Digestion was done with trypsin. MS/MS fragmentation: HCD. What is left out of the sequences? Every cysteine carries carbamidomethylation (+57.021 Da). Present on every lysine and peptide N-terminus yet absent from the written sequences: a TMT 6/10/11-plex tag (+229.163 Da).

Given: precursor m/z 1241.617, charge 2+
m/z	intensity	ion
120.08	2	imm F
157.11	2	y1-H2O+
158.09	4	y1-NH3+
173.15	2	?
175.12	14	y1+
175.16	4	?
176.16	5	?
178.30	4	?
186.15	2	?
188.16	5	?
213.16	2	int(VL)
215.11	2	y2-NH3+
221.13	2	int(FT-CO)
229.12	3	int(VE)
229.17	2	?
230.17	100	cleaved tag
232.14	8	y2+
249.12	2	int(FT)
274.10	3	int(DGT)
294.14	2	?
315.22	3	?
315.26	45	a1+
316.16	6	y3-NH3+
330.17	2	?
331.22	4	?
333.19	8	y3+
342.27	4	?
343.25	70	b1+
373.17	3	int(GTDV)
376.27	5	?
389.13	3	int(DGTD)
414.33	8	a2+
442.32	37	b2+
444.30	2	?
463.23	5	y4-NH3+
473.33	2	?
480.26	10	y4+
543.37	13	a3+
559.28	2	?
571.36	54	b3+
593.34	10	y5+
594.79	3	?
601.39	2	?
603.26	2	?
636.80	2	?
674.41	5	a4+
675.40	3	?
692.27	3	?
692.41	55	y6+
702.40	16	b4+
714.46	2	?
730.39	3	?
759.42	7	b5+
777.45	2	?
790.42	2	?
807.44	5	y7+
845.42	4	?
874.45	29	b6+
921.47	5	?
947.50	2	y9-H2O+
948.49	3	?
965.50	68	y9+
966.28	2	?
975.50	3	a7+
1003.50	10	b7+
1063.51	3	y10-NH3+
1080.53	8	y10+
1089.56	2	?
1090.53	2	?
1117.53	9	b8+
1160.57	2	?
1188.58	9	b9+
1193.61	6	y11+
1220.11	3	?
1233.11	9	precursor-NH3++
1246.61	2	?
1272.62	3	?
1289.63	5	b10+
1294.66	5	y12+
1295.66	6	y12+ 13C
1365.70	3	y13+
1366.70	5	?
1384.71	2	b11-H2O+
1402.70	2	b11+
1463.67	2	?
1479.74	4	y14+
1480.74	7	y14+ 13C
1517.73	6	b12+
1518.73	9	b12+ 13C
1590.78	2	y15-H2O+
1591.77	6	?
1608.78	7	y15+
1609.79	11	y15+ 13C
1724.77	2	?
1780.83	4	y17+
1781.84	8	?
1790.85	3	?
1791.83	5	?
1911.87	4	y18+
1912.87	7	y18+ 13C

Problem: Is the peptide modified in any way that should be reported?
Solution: No modifications to list.

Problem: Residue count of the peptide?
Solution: 21 residues in total.

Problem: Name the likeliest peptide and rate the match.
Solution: IVEMGDENATLDGTDVLFTGR
ID confidence: 99%

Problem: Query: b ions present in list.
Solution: b1, b2, b3, b4, b5, b6, b7, b8, b9, b10, b11 and b12.

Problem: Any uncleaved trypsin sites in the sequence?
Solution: None.